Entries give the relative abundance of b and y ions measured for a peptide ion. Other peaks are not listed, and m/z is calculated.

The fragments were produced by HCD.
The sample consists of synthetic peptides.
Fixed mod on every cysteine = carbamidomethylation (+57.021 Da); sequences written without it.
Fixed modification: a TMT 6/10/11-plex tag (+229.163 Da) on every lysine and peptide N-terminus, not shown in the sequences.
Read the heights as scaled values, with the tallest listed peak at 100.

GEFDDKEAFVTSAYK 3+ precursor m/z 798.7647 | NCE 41
287.19 = 21 [b1] / 376.28 = 79 [y1] / 416.23 = 45 [b2] / 539.34 = 62 [y2] / 563.30 = 15 [b3] / 575.81 = 18 [b6++] /
610.38 = 38 [y3] / 640.33 = 77 [b7++] / 675.85 = 71 [b8++] / 678.33 = 79 [b4] / 697.41 = 45 [y4] / 749.38 = 62 [b9++] /
793.36 = 100 [b5] / 798.46 = 76 [y5] / 798.92 = 26 [b10++] / 801.47 = 27 [y10++] / 849.44 = 16 [b11++] / 858.98 = 10 [y11++] /
892.96 = 9 [b12++] / 897.52 = 29 [y6] / 916.50 = 3 [y12++] / 928.48 = 6 [b13++] / 990.03 = 4 [y13++] / 1010.01 = 2 [b14++] /
1044.59 = 16 [y7] / 1054.55 = 3 [y14++] / 1115.63 = 16 [y8] / 1150.61 = 5 [b6] / 1244.67 = 6 [y9] / 1279.66 = 9 [b7] /
1350.69 = 7 [b8] / 1497.76 = 5 [b9]

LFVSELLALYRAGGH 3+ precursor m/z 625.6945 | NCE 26
156.08 = 40 [y1] / 213.10 = 9 [y2] / 270.12 = 8 [y3] / 422.72 = 29 [y8++] / 479.27 = 33 [y9++] / 497.26 = 13 [y5] /
535.81 = 17 [y10++] / 589.39 = 10 [b3] / 660.32 = 61 [y6] / 767.96 = 17 [b11++] / 773.41 = 58 [y7] / 805.47 = 76 [b5] /
831.99 = 13 [b13++] / 844.44 = 100 [y8] / 860.50 = 41 [b14++] / 918.55 = 70 [b6] / 957.53 = 31 [y9] / 1031.63 = 10 [b7] /
1102.67 = 14 [b8]

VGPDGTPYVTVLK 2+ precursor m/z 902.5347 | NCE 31
329.24 = 45 [b1] / 376.28 = 38 [y1] / 386.26 = 19 [b2] / 489.36 = 30 [y2] / 524.83 = 2 [y7++] / 588.43 = 12 [y3] /
598.34 = 100 [b4] / 655.36 = 7 [b5] / 689.48 = 23 [y4] / 709.91 = 1 [y11++] / 738.42 = 12 [y12++] / 756.41 = 43 [b6] /
788.54 = 7 [y5] / 951.61 = 2 [y6] / 1016.53 = 9 [b8] / 1048.66 = 57 [y7] / 1115.59 = 11 [b9] / 1149.71 = 5 [y8] /
1206.73 = 72 [y9] / 1216.64 = 8 [b10] / 1315.71 = 12 [b11] / 1321.76 = 2 [y10] / 1418.81 = 12 [y11] / 1428.79 = 15 [b12] /
1475.83 = 32 [y12]

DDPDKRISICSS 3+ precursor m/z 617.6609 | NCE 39
106.05 = 3 [y1] / 193.08 = 5 [y2] / 345.20 = 22 [b1] / 353.11 = 6 [y3] / 460.22 = 100 [b2] / 515.28 = 5 [b5++] /
557.28 = 2 [b3] / 590.34 = 43 [y8++] / 672.30 = 18 [b4] / 696.38 = 33 [y10++] / 753.89 = 2 [y11++]

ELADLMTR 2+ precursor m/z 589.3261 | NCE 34
175.12 = 33 [y1] / 276.17 = 7 [y2] / 359.21 = 19 [b1] / 407.21 = 2 [y3] / 472.30 = 8 [b2] / 520.29 = 82 [y4] /
543.33 = 8 [b3] / 635.32 = 5 [y5] / 658.36 = 100 [b4] / 706.36 = 7 [y6] / 771.45 = 36 [b5] / 819.44 = 16 [y7] /
902.49 = 23 [b6] / 1003.53 = 10 [b7]

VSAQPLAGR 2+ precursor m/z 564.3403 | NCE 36
175.12 = 23 [y1] / 232.14 = 4 [y2] / 303.18 = 5 [y3] / 329.24 = 20 [b1] / 416.27 = 12 [b2] / 487.31 = 23 [b3] /
513.31 = 22 [y5] / 615.37 = 100 [b4] / 641.37 = 6 [y6] / 712.42 = 16 [b5] / 799.44 = 63 [y8] / 825.50 = 16 [b6] /
896.54 = 9 [b7]

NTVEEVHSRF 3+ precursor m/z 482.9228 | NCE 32
166.09 = 1 [y1] / 273.64 = 46 [y4++] / 322.19 = 4 [y2] / 323.18 = 17 [y5++] / 344.21 = 11 [b1] / 387.70 = 3 [y6++] /
409.22 = 49 [y3] / 445.26 = 93 [b2] / 452.22 = 4 [y7++] / 519.77 = 3 [b7++] / 544.33 = 51 [b3] / 546.28 = 100 [y4] /
645.35 = 34 [y5] / 673.37 = 61 [b4] / 774.39 = 33 [y6] / 802.41 = 72 [b5] / 901.48 = 16 [b6] / 903.43 = 29 [y7] /
1002.50 = 1 [y8] / 1103.55 = 1 [y9]

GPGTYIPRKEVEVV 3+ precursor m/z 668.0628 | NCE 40
118.09 = 8 [y1] / 217.15 = 10 [y2] / 287.19 = 51 [b1] / 441.27 = 10 [b3] / 536.31 = 6 [b8++] / 542.31 = 75 [b4] /
592.86 = 12 [y8++] / 649.41 = 5 [y9++] / 705.38 = 100 [b5] / 730.94 = 7 [y10++] / 809.97 = 7 [y12++] / 818.46 = 43 [b6] /
858.50 = 21 [y13++] / 893.52 = 7 [b12++] / 915.51 = 19 [b7] / 931.57 = 9 [y6] / 1071.61 = 4 [b8] / 1184.72 = 15 [y8]

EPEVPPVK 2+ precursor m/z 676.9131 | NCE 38
335.23 = 11 [y4++] / 359.21 = 55 [b1] / 376.28 = 20 [y1] / 456.27 = 2 [b2] / 475.34 = 3 [y2] / 572.40 = 20 [y3] /
585.31 = 36 [b3] / 669.45 = 100 [y4] / 684.38 = 27 [b4] / 768.52 = 7 [y5] / 781.43 = 1 [b5] / 977.55 = 1 [b7] /
994.61 = 15 [y7]

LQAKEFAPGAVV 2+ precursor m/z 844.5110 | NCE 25
217.15 = 1 [y2] / 343.25 = 7 [b1] / 442.27 = 48 [y5] / 471.31 = 4 [b2] / 513.30 = 6 [y6] / 542.35 = 2 [b3] /
588.36 = 12 [b6++] / 623.88 = 69 [b7++] / 672.41 = 5 [b8++] / 700.92 = 11 [b9++] / 736.44 = 67 [b10++] / 785.97 = 100 [b11++] /
899.61 = 1 [b4] / 1028.65 = 2 [b5] / 1175.72 = 3 [b6] / 1246.76 = 15 [b7] / 1345.77 = 1 [y11]

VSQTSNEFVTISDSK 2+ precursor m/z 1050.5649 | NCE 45
329.24 = 97 [b1] / 376.28 = 75 [y1] / 416.27 = 65 [b2] / 463.31 = 100 [y2] / 544.33 = 52 [b3] / 578.33 = 12 [y3] /
645.38 = 27 [b4] / 665.37 = 22 [y4] / 732.41 = 22 [b5] / 778.45 = 11 [y5] / 846.45 = 43 [b6] / 879.50 = 14 [y6] /
975.49 = 45 [b7] / 1122.56 = 15 [b8] / 1221.63 = 9 [b9]